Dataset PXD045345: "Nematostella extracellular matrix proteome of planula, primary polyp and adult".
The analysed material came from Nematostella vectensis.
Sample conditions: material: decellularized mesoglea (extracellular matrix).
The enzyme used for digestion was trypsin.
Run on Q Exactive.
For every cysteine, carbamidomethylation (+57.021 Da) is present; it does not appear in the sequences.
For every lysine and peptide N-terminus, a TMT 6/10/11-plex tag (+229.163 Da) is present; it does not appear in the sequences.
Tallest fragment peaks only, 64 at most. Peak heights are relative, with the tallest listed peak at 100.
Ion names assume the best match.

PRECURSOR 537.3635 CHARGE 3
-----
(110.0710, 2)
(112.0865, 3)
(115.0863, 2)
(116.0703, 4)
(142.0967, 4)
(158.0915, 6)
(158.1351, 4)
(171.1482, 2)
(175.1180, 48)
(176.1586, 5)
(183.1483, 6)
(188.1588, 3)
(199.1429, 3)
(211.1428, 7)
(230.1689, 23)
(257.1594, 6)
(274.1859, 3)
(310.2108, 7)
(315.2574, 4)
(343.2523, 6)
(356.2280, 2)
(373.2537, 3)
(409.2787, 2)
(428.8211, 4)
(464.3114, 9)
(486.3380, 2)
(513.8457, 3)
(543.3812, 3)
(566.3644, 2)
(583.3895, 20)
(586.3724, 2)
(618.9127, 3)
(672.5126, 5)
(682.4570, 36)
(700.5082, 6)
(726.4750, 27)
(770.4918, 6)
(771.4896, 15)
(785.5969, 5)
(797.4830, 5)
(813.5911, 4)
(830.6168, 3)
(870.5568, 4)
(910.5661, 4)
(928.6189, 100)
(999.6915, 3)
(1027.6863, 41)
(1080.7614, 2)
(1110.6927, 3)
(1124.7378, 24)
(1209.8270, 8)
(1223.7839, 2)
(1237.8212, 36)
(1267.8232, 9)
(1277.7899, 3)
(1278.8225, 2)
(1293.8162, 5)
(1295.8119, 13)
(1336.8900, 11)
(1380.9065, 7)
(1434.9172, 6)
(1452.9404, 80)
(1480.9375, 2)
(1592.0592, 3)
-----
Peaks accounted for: y1 +R at 175.12 | y2 +V at 274.19 | y3 +V at 373.25 | y4 +I at 486.34 | y5 +P at 583.39 | y6 +V at 682.46 | y7 +D at 797.48 | y8 +L at 910.57 | y9 +K at 1267.82 | b1 +L at 343.25 | b2 +K at 700.51 | b3 +L at 813.59 | b4 +D at 928.62 | b5 +V at 1027.69 | b6 +P at 1124.74 | b7 +I at 1237.82 | b8 +V at 1336.89 | y1-NH3 at 158.09 | y2-NH3 at 257.16 | y3-NH3 at 356.23 | y5-NH3 at 566.36 | a1 at 315.26 | a2 at 672.51 | a3 at 785.60 | a5 at 999.69 | a7 at 1209.83 | int. VV-CO at 171.15 | int. PI-CO at 183.15 | int. VV at 199.14 | int. PI at 211.14 | int. VPI at 310.21 | int. VPIV at 409.28 | int. KLD at 586.37 | imm. R-NH3 at 112.09 | whole tag at 230.17
What it could be:
- LKLDVPIVVR 99%
Mods: only the fixed ones
Theoretical neutral mass: 1609.0696 Da
Mass error: -0.6 ppm
Intensity explained: 67%
Bond coverage: 9 of 9
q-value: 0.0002
Protein: Succinate--CoA ligase [GDP-forming] subunit beta, mitochondrial (NEMVEDRAFT_v1g163681, A7RX31)
Location: 387-396
Organism: Nematostella vectensis
Neutral mass: 1609.069 Da